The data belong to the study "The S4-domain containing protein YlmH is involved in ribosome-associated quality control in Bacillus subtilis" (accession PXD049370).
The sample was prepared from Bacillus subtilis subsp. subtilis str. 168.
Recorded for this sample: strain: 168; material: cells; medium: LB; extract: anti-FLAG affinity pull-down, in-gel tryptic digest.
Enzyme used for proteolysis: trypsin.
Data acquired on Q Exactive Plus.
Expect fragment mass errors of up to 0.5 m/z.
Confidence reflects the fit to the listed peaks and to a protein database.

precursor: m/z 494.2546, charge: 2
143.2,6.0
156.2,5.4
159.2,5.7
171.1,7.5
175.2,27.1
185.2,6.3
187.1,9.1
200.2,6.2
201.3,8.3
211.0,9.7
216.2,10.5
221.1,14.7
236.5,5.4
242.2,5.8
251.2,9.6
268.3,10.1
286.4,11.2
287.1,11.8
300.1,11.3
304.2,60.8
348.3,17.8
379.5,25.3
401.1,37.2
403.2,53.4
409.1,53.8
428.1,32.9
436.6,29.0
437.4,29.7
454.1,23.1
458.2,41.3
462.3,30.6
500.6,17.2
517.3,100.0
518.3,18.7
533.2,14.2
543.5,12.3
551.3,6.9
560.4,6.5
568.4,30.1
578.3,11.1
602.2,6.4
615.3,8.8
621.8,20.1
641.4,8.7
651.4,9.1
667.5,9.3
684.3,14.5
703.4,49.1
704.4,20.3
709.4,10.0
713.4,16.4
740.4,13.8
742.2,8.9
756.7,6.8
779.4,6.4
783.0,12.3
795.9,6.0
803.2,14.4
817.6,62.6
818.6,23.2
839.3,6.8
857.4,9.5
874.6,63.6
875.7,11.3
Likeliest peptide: IGNWNVER
Confidence: almost certain
Mods: none
Calculated mass: 986.4934 Da
Explained intensity: 42%
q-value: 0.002
From protein: Uncharacterized protein YobJ (yobJ, O34774)
Position in protein: 262-269
Taxon: Bacillus subtilis
Observed mass: 986.495 Da
Stretches of unproven order: none
Marked peaks:
143.2,6.0 [a2]
156.2,5.4 [?]
159.2,5.7 [imm(W)]
171.1,7.5 [b2]
175.2,27.1 [y1]
185.2,6.3 [?]
187.1,9.1 [?]
200.2,6.2 [?]
201.3,8.3 [?]
211.0,9.7 [?]
216.2,10.5 [?]
221.1,14.7 [?]
236.5,5.4 [?]
242.2,5.8 [?]
251.2,9.6 [?]
268.3,10.1 [?]
286.4,11.2 [?]
287.1,11.8 [?]
300.1,11.3 [?]
304.2,60.8 [y2]
348.3,17.8 [?]
379.5,25.3 [?]
401.1,37.2 [?]
403.2,53.4 [y3]
409.1,53.8 [?]
428.1,32.9 [?]
436.6,29.0 [?]
437.4,29.7 [?]
454.1,23.1 [?]
458.2,41.3 [?]
462.3,30.6 [?]
500.6,17.2 [?]
517.3,100.0 [y4]
518.3,18.7 [y4 iso1]
533.2,14.2 [?]
543.5,12.3 [?]
551.3,6.9 [?]
560.4,6.5 [?]
568.4,30.1 [?]
578.3,11.1 [?]
602.2,6.4 [?]
615.3,8.8 [?]
621.8,20.1 [?]
641.4,8.7 [?]
651.4,9.1 [?]
667.5,9.3 [?]
684.3,14.5 [b6]
703.4,49.1 [y5]
704.4,20.3 [y5 iso1]
709.4,10.0 [?]
713.4,16.4 [?]
740.4,13.8 [?]
742.2,8.9 [?]
756.7,6.8 [?]
779.4,6.4 [?]
783.0,12.3 [?]
795.9,6.0 [?]
803.2,14.4 [?]
817.6,62.6 [y6]
818.6,23.2 [y6 iso1]
839.3,6.8 [?]
857.4,9.5 [?]
874.6,63.6 [y7]
875.7,11.3 [y7 iso1]